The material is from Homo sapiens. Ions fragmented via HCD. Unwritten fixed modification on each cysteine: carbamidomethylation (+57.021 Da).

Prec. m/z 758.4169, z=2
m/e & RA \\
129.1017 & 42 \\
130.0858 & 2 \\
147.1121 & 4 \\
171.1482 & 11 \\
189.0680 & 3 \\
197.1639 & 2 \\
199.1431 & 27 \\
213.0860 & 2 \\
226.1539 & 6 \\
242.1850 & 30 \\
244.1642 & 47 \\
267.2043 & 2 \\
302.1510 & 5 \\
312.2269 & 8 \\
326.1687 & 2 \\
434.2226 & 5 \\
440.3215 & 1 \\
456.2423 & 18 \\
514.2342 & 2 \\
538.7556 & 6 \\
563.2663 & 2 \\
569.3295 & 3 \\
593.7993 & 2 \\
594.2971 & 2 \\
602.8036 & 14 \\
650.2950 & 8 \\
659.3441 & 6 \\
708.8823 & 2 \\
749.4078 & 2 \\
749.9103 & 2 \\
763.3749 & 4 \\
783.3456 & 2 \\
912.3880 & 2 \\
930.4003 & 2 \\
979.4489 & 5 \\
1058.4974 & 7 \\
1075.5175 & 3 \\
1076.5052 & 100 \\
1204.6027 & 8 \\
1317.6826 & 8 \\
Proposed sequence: VVLKPSEISQ[+0.9840]GTEK
Estimated probability: 99%
Runners-up: none
PTMs: deamidation on Q10; Calculated monoisotopic mass: 1514.8192 Da; Mass error: +0.0 ppm; Explained intensity: 77%; Source protein: Aldehyde dehydrogenase family 3 member B2 (ALDH3B2, P48448); Taxon: Homo sapiens; Residues the ladder does not order: S6-E7, G11-E13
Identified fragments: y1-H2O = 129.1017 | y1-NH3 = 130.0858 | y1 = 147.1121 | a2 = 171.1482 | b2 = 199.1431 | int(KP) = 226.1539 | int(LK) = 242.1850 | b3 = 312.2269 | y4 = 434.2226 | b4 = 440.3215 | y10²⁺ = 538.7556 | y5 = 563.2663 | y11-H2O²⁺ = 593.7993 | y11-H2O²⁺ M+1 = 594.2971 | y11²⁺ = 602.8036 | y6 = 650.2950 | y12²⁺ = 659.3441 | y13²⁺ = 708.8823 | parent-H2O²⁺ = 749.4078 | parent-H2O²⁺ M+1 = 749.9103 | y7 = 763.3749 | y9 = 979.4489 | y10-H2O = 1058.4974 | y10 = 1076.5052 | y11 = 1204.6027 | y12 = 1317.6826